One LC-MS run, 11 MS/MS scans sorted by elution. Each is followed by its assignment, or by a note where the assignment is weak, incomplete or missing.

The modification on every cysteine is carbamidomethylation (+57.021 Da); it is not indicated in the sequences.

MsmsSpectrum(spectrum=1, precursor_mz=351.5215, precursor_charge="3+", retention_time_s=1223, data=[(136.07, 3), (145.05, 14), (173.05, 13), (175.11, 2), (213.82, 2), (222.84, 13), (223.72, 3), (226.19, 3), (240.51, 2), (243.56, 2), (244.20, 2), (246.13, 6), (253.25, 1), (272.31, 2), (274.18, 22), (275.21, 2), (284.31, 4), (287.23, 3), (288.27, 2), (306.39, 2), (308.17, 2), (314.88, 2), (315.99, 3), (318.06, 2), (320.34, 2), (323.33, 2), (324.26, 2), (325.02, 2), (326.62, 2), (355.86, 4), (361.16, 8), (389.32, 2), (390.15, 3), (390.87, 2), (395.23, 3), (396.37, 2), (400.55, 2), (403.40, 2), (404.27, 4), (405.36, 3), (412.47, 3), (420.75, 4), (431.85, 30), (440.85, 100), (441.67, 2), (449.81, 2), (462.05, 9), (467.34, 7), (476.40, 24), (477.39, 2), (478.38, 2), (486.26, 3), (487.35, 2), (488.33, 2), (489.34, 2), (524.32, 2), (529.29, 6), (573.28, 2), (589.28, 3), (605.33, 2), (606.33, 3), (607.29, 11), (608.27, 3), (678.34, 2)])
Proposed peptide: TAGIHSPDVR 99%
Residues whose order the peaks leave open: G3-I4, P7-D8, V9-R10
Annotated peaks:
274.18: y2
486.26: y4
573.28: y5
287.23: y5(2+)
355.86: y6(2+)
440.85: y8(2+)
476.40: y9(2+)
173.05: b2
284.31: b6(2+)
431.85: y8-H2O(2+)
145.05: a2

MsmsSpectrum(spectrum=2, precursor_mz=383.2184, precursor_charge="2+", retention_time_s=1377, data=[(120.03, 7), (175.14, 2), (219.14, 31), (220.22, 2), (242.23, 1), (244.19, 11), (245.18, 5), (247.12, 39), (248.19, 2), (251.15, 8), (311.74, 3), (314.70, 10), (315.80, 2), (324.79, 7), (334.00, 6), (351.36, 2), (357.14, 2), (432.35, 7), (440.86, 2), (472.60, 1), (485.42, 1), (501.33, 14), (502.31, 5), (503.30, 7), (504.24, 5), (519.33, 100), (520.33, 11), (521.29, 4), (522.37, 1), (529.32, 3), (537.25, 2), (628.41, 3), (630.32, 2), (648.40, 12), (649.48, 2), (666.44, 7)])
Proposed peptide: VFSGTVR 75%
Annotated peaks:
432.35: y4
519.33: y5
666.44: y6
247.12: b2
501.33: y5-H2O
251.15: y5-H2O(2+)
648.40: y6-H2O
324.79: y6-H2O(2+)
219.14: a2
120.03: imm F
520.33: y5 isotope
649.48: y6-H2O isotope

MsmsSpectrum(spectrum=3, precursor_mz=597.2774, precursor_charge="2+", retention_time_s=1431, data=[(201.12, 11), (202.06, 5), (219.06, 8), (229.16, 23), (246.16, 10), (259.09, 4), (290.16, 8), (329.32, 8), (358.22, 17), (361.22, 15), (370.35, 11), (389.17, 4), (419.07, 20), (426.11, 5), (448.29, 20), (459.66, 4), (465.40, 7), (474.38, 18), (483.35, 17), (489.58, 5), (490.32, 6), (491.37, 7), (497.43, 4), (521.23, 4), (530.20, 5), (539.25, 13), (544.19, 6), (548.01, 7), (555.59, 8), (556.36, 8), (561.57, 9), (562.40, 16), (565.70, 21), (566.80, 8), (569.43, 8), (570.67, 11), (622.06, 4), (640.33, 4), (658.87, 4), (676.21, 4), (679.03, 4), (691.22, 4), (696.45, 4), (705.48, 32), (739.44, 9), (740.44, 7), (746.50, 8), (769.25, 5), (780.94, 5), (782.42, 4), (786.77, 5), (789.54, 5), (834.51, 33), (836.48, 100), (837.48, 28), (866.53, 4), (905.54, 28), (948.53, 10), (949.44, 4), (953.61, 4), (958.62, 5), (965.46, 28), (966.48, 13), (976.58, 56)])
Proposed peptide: no confident match

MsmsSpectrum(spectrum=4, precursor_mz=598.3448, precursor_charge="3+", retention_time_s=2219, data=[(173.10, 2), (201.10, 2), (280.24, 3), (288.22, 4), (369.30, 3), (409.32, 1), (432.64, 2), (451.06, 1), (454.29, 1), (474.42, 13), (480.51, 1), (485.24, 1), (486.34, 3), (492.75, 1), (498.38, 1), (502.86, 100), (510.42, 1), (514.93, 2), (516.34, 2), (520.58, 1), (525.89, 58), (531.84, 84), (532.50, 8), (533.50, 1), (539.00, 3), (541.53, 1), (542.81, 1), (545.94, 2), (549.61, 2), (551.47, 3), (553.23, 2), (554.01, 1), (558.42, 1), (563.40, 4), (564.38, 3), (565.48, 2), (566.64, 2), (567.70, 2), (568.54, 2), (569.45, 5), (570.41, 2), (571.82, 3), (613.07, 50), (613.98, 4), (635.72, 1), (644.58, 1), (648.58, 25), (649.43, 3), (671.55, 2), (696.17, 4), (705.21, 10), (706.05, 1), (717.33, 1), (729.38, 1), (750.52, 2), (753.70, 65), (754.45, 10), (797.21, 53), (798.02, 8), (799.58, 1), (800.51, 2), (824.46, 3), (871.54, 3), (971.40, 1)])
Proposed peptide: unknown

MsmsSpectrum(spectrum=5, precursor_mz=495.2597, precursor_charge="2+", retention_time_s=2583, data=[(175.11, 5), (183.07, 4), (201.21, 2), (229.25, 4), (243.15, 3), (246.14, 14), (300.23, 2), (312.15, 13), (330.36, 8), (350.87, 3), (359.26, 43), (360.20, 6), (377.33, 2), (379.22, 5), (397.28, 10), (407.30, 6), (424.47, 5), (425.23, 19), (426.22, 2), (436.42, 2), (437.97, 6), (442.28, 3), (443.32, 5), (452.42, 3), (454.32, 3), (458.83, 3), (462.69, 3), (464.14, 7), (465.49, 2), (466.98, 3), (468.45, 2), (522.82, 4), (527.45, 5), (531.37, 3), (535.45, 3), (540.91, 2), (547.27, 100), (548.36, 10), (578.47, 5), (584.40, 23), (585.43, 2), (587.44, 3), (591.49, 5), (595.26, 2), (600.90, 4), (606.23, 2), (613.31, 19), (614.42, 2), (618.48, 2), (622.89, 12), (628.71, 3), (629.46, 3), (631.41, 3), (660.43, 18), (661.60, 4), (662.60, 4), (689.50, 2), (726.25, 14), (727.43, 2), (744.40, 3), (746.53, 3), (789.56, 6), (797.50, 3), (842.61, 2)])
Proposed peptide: EAELGMLAR 99%
Residues whose order the peaks leave open: E1-A2, G5-M6
Annotated peaks:
175.11: y1
246.14: y2
359.26: y3
547.27: y5
660.43: y6
789.56: y7
201.21: b2
443.32: b4
631.41: b6
744.40: b7
183.07: b2-H2O
312.15: b3-H2O
425.23: b4-H2O
613.31: b6-H2O
726.25: b7-H2O
797.50: b8-H2O
360.20: y3 isotope
426.22: b4-H2O isotope
548.36: y5 isotope
614.42: b6-H2O isotope
661.60: y6 isotope
727.43: b7-H2O isotope

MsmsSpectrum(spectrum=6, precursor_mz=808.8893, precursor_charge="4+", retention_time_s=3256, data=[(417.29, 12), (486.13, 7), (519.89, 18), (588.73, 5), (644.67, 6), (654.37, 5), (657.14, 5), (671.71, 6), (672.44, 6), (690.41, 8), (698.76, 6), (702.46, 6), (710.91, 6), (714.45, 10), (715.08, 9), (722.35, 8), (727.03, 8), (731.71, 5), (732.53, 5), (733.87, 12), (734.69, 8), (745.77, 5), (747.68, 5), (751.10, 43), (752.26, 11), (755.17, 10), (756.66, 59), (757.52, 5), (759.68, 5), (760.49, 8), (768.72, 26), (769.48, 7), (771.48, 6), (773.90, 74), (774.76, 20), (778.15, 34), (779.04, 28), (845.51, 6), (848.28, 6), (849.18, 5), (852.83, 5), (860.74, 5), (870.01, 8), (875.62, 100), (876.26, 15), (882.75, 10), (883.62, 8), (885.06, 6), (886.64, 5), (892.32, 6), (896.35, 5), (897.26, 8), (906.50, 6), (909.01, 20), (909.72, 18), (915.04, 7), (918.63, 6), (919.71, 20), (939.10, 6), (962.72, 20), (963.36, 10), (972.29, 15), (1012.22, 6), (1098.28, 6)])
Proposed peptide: unassigned

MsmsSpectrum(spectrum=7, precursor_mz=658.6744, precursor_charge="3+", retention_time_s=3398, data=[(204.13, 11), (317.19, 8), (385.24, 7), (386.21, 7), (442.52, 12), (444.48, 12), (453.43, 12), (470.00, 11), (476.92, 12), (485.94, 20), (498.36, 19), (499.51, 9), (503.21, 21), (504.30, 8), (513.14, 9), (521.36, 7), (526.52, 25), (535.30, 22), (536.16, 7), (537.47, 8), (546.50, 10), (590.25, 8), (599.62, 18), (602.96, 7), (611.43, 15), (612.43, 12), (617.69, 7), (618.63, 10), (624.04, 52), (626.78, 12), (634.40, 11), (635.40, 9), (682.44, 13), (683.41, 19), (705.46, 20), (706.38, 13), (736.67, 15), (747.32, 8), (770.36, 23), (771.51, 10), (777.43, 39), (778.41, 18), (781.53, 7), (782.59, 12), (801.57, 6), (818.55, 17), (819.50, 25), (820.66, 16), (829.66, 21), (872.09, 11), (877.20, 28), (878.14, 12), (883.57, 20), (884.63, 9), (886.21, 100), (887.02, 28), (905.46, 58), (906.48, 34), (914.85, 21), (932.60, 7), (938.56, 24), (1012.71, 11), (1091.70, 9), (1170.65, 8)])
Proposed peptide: LRQDWALSVQNCWIGK 99%
Residues whose order the peaks leave open: L1-D4, W5-A6, N11-C12
Annotated peaks:
204.13: y2
317.19: y3
777.43: y6
905.46: y7
453.43: y7(2+)
1091.70: y9
546.50: y9(2+)
602.96: y10(2+)
513.14: b4
770.36: b6
883.57: b7
442.52: b7(2+)
485.94: b8(2+)
535.30: b9(2+)
599.62: b10(2+)
736.67: b12(2+)
829.66: b13(2+)
886.21: b14(2+)
914.85: b15(2+)
682.44: b5-NH3
476.92: b8-H2O(2+)
526.52: b9-H2O(2+)
590.25: b10-H2O(2+)
877.20: b14-H2O(2+)
503.21: y4 or y8(2+)
771.51: b6 isotope
778.41: y6 isotope
884.63: b7 isotope
906.48: y7 isotope

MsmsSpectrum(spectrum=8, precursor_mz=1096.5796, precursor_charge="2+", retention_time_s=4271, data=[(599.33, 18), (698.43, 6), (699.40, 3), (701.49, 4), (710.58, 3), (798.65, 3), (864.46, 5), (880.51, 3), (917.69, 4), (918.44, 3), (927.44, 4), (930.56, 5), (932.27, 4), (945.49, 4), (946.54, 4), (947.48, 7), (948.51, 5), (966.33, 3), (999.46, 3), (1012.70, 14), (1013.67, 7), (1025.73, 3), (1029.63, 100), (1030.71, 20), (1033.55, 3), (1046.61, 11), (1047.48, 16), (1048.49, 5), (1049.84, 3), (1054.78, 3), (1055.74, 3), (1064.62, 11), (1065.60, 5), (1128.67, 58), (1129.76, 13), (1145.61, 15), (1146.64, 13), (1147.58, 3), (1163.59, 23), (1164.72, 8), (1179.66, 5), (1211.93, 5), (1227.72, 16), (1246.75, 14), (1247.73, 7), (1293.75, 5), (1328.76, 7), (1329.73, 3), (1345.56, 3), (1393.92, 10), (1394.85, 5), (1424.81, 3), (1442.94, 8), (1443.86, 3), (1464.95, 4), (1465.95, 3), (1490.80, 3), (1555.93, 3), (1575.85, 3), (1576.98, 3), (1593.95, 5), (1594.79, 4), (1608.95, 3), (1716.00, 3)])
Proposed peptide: FAEECLNTVVPAYVPIIEK 99%
Residues whose order the peaks leave open: F1-E4, P11-Y13, P15-K19
Annotated peaks:
599.33: y5
698.43: y6
1029.63: y9
1128.67: y10
1227.72: y11
1328.76: y12
1442.94: y13
1555.93: y14
1716.00: y15
864.46: b7
1064.62: b9
1163.59: b10
1424.81: y13-H2O
947.48: b8-H2O
1046.61: b9-H2O
1047.48: b9-NH3
1145.61: b10-H2O
1575.85: b14-H2O
699.40: y6 isotope
1030.71: y9 isotope
1048.49: b9-NH3 isotope
1065.60: b9 isotope
1129.76: y10 isotope
1146.64: b10-H2O isotope
1164.72: b10 isotope
1329.73: y12 isotope
1443.86: y13 isotope
1576.98: b14-H2O isotope

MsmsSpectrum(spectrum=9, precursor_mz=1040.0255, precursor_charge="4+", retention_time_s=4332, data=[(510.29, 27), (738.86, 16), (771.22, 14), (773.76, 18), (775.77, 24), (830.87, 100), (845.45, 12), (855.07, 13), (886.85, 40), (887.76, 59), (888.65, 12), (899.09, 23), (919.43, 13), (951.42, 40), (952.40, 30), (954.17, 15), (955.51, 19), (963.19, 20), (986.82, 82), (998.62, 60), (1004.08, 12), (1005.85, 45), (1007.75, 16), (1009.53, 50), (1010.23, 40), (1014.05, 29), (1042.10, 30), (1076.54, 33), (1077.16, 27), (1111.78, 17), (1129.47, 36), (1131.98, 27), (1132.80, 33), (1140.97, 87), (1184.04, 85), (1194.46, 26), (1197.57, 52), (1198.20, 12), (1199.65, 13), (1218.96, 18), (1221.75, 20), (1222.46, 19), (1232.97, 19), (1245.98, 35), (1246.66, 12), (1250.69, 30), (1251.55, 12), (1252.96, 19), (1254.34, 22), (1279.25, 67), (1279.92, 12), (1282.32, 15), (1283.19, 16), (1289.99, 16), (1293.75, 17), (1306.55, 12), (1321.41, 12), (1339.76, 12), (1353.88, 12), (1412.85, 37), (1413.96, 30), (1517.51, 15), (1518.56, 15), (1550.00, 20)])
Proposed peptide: none found

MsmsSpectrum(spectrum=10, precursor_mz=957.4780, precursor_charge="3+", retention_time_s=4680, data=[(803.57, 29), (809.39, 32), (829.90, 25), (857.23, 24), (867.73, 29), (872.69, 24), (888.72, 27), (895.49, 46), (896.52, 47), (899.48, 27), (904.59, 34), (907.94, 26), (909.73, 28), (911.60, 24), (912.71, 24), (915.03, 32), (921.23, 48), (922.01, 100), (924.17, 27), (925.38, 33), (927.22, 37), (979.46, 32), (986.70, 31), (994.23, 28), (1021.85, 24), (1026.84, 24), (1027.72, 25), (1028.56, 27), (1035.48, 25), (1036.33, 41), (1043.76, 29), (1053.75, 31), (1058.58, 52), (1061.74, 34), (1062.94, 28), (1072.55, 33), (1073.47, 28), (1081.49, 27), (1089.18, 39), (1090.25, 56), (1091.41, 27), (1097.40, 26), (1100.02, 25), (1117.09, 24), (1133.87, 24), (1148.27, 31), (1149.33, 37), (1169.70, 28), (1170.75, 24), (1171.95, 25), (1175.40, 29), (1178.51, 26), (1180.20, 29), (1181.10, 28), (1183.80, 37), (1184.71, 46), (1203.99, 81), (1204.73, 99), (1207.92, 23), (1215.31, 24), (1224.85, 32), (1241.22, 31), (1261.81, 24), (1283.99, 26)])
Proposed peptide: none found

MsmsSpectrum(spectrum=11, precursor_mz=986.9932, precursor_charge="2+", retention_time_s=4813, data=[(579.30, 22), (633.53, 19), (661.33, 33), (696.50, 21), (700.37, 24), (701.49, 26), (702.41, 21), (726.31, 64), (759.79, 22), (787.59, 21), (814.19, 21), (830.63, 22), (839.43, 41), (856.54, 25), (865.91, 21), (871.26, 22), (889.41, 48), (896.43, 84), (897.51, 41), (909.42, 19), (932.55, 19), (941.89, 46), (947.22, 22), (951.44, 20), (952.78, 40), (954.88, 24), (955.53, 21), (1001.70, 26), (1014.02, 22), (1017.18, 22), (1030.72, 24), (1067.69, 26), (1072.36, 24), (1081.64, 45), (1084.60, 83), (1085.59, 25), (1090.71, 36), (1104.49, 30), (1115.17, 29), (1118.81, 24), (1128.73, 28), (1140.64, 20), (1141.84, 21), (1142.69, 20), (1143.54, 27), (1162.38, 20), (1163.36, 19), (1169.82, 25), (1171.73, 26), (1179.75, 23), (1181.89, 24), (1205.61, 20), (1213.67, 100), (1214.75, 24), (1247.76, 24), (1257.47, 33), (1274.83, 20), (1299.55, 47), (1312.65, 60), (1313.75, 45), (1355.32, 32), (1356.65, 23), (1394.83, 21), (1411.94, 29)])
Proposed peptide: no reliable match

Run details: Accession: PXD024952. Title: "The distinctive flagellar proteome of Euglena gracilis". Sample organism: Euglena gracilis. Conditions of this sample: strain: Z1; medium: Hutner's medium; material: flagellar fraction. Digested with trypsin. Tandem mass spectra were obtained on LTQ Orbitrap Velos by means of CID fragmentation. MS2 resolution: low (0.5 m/z tolerance).